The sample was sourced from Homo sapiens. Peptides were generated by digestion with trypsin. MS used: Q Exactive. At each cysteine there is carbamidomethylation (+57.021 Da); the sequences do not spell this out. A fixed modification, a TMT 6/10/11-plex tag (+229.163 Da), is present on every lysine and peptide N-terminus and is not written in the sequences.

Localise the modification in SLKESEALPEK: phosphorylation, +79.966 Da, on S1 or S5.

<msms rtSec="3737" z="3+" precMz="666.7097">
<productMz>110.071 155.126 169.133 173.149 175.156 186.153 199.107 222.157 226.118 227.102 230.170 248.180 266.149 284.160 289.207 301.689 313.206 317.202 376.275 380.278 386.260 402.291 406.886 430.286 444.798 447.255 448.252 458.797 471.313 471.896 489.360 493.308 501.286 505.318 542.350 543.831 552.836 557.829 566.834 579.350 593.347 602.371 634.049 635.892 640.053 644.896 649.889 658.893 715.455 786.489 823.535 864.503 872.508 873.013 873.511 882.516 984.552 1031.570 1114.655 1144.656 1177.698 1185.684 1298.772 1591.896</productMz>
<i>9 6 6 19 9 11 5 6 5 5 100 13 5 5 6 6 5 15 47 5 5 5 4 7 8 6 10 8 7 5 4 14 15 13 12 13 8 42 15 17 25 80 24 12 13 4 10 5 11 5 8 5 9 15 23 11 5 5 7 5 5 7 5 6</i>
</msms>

With the modification on S5 there is a fit to b1 at 317.202, b2 at 430.286 and b4++ at 458.797; with it on S1 there is not. So it is S5: SLKES(ph)EALPEK.

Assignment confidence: 99%
Assignments:
m/z 199.107: int. PE-CO
m/z 227.102: int. PE
m/z 230.170: whole tag
m/z 289.207: a1
m/z 301.689: y3++
m/z 317.202: b1
m/z 376.275: y1
m/z 402.291: a2
m/z 430.286: b2
m/z 458.797: b4++
m/z 493.308: b5-H3PO4++
m/z 505.318: y2
m/z 557.829: b6-H3PO4++
m/z 593.347: b7-H3PO4++
m/z 602.371: y3
m/z 634.049: precursor-H3PO4+++
m/z 649.889: b8-H3PO4++
m/z 715.455: y4
m/z 786.489: y5
m/z 984.552: y7-H3PO4
m/z 1114.655: b6-H3PO4
m/z 1185.684: b7-H3PO4
m/z 1298.772: b8-H3PO4